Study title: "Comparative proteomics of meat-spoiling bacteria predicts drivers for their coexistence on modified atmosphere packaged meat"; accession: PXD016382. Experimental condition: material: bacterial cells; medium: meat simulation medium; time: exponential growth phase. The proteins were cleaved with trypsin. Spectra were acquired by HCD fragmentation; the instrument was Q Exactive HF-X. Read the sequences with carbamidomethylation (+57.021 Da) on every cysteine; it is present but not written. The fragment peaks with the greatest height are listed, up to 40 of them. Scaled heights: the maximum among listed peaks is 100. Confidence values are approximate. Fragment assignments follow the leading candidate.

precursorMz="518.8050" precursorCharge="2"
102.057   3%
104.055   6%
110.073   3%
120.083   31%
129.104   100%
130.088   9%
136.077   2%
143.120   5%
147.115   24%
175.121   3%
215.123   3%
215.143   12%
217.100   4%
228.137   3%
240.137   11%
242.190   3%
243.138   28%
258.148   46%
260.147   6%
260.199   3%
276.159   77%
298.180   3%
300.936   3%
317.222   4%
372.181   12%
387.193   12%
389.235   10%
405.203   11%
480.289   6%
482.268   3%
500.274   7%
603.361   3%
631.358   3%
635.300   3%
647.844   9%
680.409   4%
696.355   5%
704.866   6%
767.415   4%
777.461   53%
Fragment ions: 129.104: y1-H2O | 777.461: y7 | 147.115: y1 | 389.235: y7++ | 130.088: y1-NH3 | 260.147: b2 | 480.289: y4 | 104.055: imm(M) | 317.222: y3 | 680.409: y6 | 242.190: y2-H2O | 298.180: internal PSI | 631.358: internal PSIYGL | 260.199: y2 | 136.077: imm(Y)
Proposed peptide: MKPSIYGLK, probability 99%
Molecular formula: C48H81N11O12S
Monoisotopic mass: 1035.5787 Da
Matched intensity: 44%
Cleavages seen: 6 of 8
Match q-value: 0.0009
Organism: Carnobacterium maltaromaticum
Precursor neutral mass: 1035.595 Da